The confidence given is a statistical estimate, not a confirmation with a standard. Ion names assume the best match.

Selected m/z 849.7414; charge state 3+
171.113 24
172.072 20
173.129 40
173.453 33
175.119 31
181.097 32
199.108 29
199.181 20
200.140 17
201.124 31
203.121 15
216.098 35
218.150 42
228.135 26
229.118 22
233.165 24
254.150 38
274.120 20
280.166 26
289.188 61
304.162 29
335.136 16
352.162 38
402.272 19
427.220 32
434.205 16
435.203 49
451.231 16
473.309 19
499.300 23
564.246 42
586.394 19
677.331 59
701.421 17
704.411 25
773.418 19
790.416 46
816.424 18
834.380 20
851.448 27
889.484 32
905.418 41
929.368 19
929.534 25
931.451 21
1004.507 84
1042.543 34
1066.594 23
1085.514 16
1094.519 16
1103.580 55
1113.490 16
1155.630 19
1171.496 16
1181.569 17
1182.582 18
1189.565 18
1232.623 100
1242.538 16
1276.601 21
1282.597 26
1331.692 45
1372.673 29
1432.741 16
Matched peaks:
* 218.150 = y2 +AK
* 289.188 = y3 +A
* 402.272 = y4 +I
* 473.309 = y5 +A
* 586.394 = y6 +I
* 701.421 = y7 +D
* 929.534 = y9 +DI
* 1066.594 = y10 +H
* 200.140 = y2-H2O
* 201.124 = y2-NH3
* 254.150 = b3-H2O
First choice: ASINGTC[Carbamidomethyl]SIEGDEFHDIDIAIAAK, very likely
Mods: carbamidomethylation on C7
Error: +2.5 ppm
Matched intensity: 17%
Cleavages seen: 8 of 23

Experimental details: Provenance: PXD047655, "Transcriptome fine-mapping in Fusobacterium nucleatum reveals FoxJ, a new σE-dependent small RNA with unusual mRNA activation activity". The sample analysed here came from Fusobacterium nucleatum subsp. nucleatum ATCC 23726. Sample details: strain: ATCC 23726; material: cells; genome: NZ_CP028109.1. Peptides were generated by digestion with trypsin. Acquisition: HCD on Orbitrap Fusion.